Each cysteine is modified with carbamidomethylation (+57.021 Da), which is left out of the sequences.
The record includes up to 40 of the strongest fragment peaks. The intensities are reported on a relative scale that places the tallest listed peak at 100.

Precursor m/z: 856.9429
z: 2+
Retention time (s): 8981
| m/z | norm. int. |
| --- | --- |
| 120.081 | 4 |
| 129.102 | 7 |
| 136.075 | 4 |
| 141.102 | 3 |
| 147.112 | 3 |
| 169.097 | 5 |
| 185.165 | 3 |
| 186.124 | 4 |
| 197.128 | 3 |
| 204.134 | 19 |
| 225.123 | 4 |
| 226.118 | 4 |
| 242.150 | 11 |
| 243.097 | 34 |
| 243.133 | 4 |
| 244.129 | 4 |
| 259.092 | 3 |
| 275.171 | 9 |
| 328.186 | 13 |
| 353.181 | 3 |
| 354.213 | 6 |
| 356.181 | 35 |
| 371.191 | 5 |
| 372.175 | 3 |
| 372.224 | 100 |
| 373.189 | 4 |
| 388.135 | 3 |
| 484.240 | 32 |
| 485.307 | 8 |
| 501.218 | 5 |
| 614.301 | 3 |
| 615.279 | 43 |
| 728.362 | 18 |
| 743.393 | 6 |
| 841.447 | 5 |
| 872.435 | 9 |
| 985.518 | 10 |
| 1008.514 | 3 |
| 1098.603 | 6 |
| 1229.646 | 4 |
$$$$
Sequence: [Acetyl]-AELQMLLEEEIPAGK 99%
Mods: acetylation on the N-terminus; Calculated monoisotopic mass: 1711.8702 Da; Error: +0.6 ppm; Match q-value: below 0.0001; Measured neutral mass: 1711.871 Da
Identified fragments:
372.22 y4
615.28 b5
356.18 b3
243.10 b2
484.24 b4
204.13 y2
728.36 b6
328.19 a3
242.15 int. LQ
985.52 y9
275.17 y3
872.44 y8
485.31 y5
129.10 y1-H2O
354.21 y4-H2O
1098.60 y10
743.39 y7
169.10 int. PA
841.45 b7
501.22 int. LEEE
371.19 int. ELQ
373.19 int. LQM
1229.65 y11
186.12 y2-H2O
226.12 int. PAG
243.13 int. EL
225.12 int. EL-H2O
147.11 y1
259.09 int. EE
388.14 int. EEE
141.10 int. PA-CO
353.18 int. ELQ-H2O
372.18 int. LEE

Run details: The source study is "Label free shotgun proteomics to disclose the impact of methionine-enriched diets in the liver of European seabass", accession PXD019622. Organism(s): Dicentrarchus labrax. Conditions of this sample: material: liver; time: 85 days of feeding. Proteolytic enzyme: trypsin. Mass spectrometer: Q Exactive.